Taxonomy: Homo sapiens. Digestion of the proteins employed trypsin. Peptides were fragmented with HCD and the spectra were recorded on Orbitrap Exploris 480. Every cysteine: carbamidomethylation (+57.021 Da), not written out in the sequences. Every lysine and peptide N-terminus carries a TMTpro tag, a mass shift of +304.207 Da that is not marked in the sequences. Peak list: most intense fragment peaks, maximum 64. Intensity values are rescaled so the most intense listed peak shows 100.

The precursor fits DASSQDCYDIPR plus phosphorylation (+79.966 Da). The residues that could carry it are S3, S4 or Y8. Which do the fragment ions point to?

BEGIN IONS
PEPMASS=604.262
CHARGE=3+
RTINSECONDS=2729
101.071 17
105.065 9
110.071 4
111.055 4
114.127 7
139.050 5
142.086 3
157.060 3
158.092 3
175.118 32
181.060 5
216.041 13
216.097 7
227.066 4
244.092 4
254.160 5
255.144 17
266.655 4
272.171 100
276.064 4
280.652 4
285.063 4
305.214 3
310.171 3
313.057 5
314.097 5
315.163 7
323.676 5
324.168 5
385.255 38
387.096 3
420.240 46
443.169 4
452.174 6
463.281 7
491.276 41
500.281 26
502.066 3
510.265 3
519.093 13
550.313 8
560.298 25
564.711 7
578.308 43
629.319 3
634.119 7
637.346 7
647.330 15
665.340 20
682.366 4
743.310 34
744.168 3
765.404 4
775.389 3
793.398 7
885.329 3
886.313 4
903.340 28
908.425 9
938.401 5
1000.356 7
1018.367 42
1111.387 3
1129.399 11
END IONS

The site that agrees with y5 at 743.310, y6 at 903.340 and y7 at 1018.367 is Y8 and not S4. A fit to b3 at 578.308, y5 at 743.310 and y7 at 1018.367 is obtained with Y8 and not with S3. Modified at Y8: DASSQDCY[Phospho]DIPR.

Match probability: 99%
Assigned peaks: 101.071 is imm Q, 158.092 is y1-NH3, 175.118 is y1, 216.041 is imm Y(ph), 216.097 is SQ internal, 244.092 is QD internal, 254.160 is y2-H2O, 255.144 is y2-NH3, 272.171 is y2, 276.064 is DC internal, 305.214 is cleaved tag, 385.255 is y3, 420.240 is b1, 443.169 is y6-H2O²⁺, 452.174 is y6²⁺, 463.281 is a2, 491.276 is b2, 500.281 is y4, 519.093 is DCY[Phospho] internal, 550.313 is a3, 560.298 is b3-H2O, 564.711 is y8-H2O²⁺, 578.308 is b3, 634.119 is DCY[Phospho]D internal, 637.346 is a4, 647.330 is b4-H2O, 665.340 is b4, 743.310 is y5, 765.404 is a5, 775.389 is b5-H2O, 793.398 is b5, 885.329 is y6-H2O, 886.313 is y6-NH3, 903.340 is y6, 908.425 is b6, 1000.356 is y7-H2O, 1018.367 is y7, 1129.399 is y8-NH3